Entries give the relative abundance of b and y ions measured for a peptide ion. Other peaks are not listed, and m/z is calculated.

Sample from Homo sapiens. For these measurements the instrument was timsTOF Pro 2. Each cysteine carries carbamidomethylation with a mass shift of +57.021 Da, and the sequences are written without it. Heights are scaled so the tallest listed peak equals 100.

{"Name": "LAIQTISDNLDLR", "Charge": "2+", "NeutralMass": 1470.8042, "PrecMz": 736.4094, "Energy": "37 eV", "MZ": [288.203,298.213,403.230,516.314,527.319,630.357,640.403,727.435,745.384,832.416,945.500,956.505,1046.548,1069.589,1174.606,1184.616,1358.727], "I": [64,24,23,24,22,27,23,12,23,100,9,14,55,9,29,30,5], "annotation": ["y2","b3","y3","y4","b5","y5","b6","b7","y6","y7","y8","b9","y9","b10","y10","b11","y12"]}

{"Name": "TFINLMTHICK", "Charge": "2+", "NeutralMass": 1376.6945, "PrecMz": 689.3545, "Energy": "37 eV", "MZ": [420.228,557.286,658.334,902.459,1016.502,1129.586], "I": [61,98,100,72,68,18], "annotation": ["y3","y4","y5","y7","y8","y9"]}

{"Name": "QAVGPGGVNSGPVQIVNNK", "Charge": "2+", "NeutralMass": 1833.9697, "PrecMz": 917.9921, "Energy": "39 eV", "MZ": [356.193,375.199,474.267,587.351,666.357,715.410,814.478,867.432,911.531,968.552,1055.584,1169.627,1248.633,1268.696,1460.786,1479.791,1536.813,1688.871], "I": [100,30,93,57,42,52,59,86,42,37,27,71,22,23,37,40,24,22], "annotation": ["b4","y3","y4","y5","b8","y6","y7","b10","y8","y9","y10","y11","b14","y12","b16","y15","y16","b18"]}

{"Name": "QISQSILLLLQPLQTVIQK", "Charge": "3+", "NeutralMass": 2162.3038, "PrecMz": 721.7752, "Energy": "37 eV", "MZ": [242.150,275.171,388.255,463.787,487.324,527.816,544.273,588.372,657.357,716.430,770.441,829.514,883.525,926.567,996.609,1054.625,1109.693,1167.710,1237.751,1280.794], "I": [23,57,37,42,19,25,26,44,31,22,47,6,48,100,10,8,30,13,42,18], "annotation": ["b2","y2","y3","y8++","y4","y9++","b5","y5","b6","y6","b7","y7","b8","y8","b9","y9","b10","y10","b11","y11"]}

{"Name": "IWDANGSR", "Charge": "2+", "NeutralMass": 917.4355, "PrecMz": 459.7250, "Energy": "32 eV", "MZ": [262.151,300.171,319.172,433.215,486.235,504.252,619.279,805.359], "I": [36,25,19,25,22,57,100,35], "annotation": ["y2","b2","y3","y4","b4","y5","y6","y7"]}

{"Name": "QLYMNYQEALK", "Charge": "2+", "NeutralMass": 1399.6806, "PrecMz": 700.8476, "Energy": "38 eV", "MZ": [242.150,460.277,588.335,751.398,865.441,996.482,1159.545,1272.629], "I": [100,91,52,60,76,94,15,30], "annotation": ["b2","y4","y5","y6","y7","y8","y9","y10"]}

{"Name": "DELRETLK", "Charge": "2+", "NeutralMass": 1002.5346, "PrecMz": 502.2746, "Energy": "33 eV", "MZ": [245.077,260.197,358.161,361.245,490.287,514.262,643.305,646.388,744.352,759.472,857.436,888.515], "I": [27,13,16,8,15,25,69,15,100,29,20,4], "annotation": ["b2","y2","b3","y3","y4","b4","b5","y5","b6","y6","b7","y7"]}

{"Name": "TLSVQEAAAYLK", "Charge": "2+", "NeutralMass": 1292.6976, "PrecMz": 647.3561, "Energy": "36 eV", "MZ": [215.139,302.171,423.260,494.297,529.298,565.334,636.372,658.341,765.414,893.473,992.541,1079.573,1147.599,1192.657], "I": [100,81,68,58,64,55,20,51,87,20,53,39,72,59], "annotation": ["b2","b3","y3","y4","b5","y5","y6","b6","y7","y8","y9","y10","b11","y11"]}

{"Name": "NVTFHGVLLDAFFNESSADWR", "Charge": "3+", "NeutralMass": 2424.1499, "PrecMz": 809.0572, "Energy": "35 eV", "MZ": [361.198,476.225,547.262,548.793,556.244,584.311,629.778,634.294,657.846,721.326,755.383,850.369,852.923,868.468,964.412,1096.579,1106.526,1111.480,1167.616,1258.549,1314.684], "I": [39,47,39,60,100,94,81,37,89,60,47,11,49,93,53,66,50,92,24,43,49], "annotation": ["y2","y3","y4","b10++","y9++","b11++","y10++","y5","b12++","y6","b7","y7","b15++","b8","y8","b10","y19++","y9","b11","y10","b12"]}

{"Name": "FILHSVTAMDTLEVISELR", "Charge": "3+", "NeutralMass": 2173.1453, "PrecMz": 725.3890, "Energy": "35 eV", "MZ": [261.160,417.246,504.278,558.281,598.335,608.805,617.362,697.403,716.430,798.451,845.473,869.488,958.557,1000.524,1115.555,1174.631,1216.603,1329.687], "I": [47,66,65,100,39,79,77,45,83,45,45,9,41,42,35,48,47,27], "annotation": ["b2","y3","y4","b10++","b5","b11++","y5","b6","y6","b7","y7","b8","y8","b18++","b10","y10","b11","b12"]}

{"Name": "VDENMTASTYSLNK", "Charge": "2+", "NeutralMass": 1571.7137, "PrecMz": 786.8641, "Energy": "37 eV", "MZ": [344.145,458.188,461.272,589.229,624.335,690.276,725.383,812.415,883.452,984.500,1115.540,1426.615], "I": [47,30,42,59,47,39,88,100,50,44,80,35], "annotation": ["b3","b4","y4","b5","y5","b6","y6","y7","y8","y9","y10","b13"]}

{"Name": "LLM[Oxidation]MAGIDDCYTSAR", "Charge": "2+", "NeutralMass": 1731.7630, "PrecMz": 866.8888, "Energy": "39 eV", "MZ": [333.188,374.211,505.251,576.288,633.310,746.394,757.330,861.421,872.357,976.448,987.384,1100.468,1157.489,1228.526,1299.542,1359.567,1506.602], "I": [50,99,44,43,61,30,44,58,36,22,100,7,78,56,39,23,21], "annotation": ["y3","b3","b4","b5","b6","b7","y6","b8","y7","b9","y8","y9","y10","y11","b11","y12","y13"]}

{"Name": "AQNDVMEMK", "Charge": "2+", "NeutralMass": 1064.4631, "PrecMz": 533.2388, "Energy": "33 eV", "MZ": [278.153,407.196,429.173,538.236,637.305,752.332,866.375], "I": [100,58,76,69,47,67,88], "annotation": ["y2","y3","b4","y4","y5","y6","y7"]}

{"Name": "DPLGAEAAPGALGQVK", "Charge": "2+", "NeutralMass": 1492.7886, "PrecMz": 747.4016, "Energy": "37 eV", "MZ": [246.181,326.171,383.193,431.261,454.230,544.345,583.272,615.382,654.309,725.346,769.457,822.399,840.494,911.531,950.458,1040.573,1063.542,1111.611,1168.632,1281.716], "I": [63,25,41,28,49,31,48,5,31,53,100,27,10,26,14,50,33,25,24,29], "annotation": ["y2","b3","b4","y4","b5","y5","b6","y6","b7","b8","y8","b9","y9","y10","b11","y11","b12","y12","y13","y14"]}